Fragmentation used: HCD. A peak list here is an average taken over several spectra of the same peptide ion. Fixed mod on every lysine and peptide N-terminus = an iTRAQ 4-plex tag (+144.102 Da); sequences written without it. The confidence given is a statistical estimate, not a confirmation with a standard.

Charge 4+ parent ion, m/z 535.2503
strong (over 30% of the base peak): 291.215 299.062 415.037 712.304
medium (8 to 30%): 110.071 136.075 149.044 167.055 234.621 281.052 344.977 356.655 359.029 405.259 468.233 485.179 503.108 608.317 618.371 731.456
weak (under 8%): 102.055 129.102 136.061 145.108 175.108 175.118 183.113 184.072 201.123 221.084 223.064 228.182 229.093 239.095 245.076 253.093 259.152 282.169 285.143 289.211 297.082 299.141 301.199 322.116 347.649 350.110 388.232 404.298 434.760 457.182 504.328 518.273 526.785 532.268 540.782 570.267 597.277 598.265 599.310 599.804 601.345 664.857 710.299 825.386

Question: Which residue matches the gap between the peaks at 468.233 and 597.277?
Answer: With a residue mass of 129.043, glutamate (E) matches the gap of 129.044.

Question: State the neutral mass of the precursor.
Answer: The value is 2136.972 Da, the product of (m/z − 1.00728) and 4.

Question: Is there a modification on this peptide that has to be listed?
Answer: Yes. What should be reported: phosphorylation on S8.

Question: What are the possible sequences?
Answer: HADEDIYS[Phospho]DHINVNK
Posterior probability: 98%

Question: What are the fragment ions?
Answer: imm E 102.055; imm H 110.071; imm Y 136.075; intact tag 145.108; b3++ 234.621; internal-DE 245.076; internal-DH 253.093; b1 282.169; y1 291.215; b4++ 299.141; b5-H2O++ 347.649; b5++ 356.655; y2-NH3 388.232; y2 405.259; y6++ 434.760; b3 468.233; y3 504.328; y8-H3PO4++ 526.785; b4 597.277; y4-NH3 601.345; y9-H3PO4++ 608.317; y4 618.371; y10-H3PO4++ 664.857; b5 712.304; y5 731.456; b6 825.386